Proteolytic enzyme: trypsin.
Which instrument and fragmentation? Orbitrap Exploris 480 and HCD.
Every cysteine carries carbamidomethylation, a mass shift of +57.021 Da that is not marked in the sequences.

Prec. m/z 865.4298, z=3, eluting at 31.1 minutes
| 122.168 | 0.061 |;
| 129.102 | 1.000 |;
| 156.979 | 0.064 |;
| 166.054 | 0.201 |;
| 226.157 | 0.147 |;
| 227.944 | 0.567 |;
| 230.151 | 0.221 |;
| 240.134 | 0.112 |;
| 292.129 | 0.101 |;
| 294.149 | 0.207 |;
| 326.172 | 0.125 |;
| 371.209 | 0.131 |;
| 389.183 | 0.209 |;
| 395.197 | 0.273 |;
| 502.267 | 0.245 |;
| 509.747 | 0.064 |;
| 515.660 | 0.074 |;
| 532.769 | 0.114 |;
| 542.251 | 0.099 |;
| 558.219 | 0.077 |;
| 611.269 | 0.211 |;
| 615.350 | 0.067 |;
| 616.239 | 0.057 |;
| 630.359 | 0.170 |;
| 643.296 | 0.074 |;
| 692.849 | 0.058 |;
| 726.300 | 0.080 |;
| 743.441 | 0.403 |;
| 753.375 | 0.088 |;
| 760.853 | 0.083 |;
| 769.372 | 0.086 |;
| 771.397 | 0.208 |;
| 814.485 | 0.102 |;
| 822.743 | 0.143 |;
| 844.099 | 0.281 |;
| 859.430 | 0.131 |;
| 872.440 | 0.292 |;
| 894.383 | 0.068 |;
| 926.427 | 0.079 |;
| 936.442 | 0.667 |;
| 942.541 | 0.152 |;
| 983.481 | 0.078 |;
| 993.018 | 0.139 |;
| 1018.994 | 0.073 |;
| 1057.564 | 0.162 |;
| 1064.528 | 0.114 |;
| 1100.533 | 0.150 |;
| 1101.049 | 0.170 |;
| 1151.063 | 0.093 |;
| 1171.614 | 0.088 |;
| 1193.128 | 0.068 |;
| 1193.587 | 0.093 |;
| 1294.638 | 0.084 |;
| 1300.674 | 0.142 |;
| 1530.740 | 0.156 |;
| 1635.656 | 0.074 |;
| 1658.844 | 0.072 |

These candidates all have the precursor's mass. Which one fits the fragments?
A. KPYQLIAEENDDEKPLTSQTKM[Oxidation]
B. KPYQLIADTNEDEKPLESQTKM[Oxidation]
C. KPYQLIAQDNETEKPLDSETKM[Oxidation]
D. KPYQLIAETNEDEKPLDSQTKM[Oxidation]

KPYQLIAQDNETEKPLDSETKM[Oxidation], option C.

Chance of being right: 0.99
Ion assignments: 166.054 y1; 226.157 b2; 230.151 y2-64; 292.129 int. YQ; 294.149 y2; 326.172 int. PLD; 371.209 b3-18; 389.183 int. PYQ; 395.197 y3; 502.267 int. PYQL; 532.769 y9^2; 611.269 y5; 615.350 int. PYQLI; 630.359 b5; 643.296 int. PLDSET; 692.849 b12-17^2; 726.300 y6; 743.441 b6; 760.853 y13-17^2; 814.485 b7; 844.099 parent-64^3; 859.430 parent-18^3; 872.440 y8-64; 926.427 y16^2; 936.442 y8; 942.541 b8; 983.481 b17-18^2; 1057.564 b9; 1064.528 y9; 1100.533 b19^2; 1151.063 b20^2; 1171.614 b10; 1193.587 y10; 1294.638 y11; 1300.674 b11; 1530.740 b13; 1658.844 b14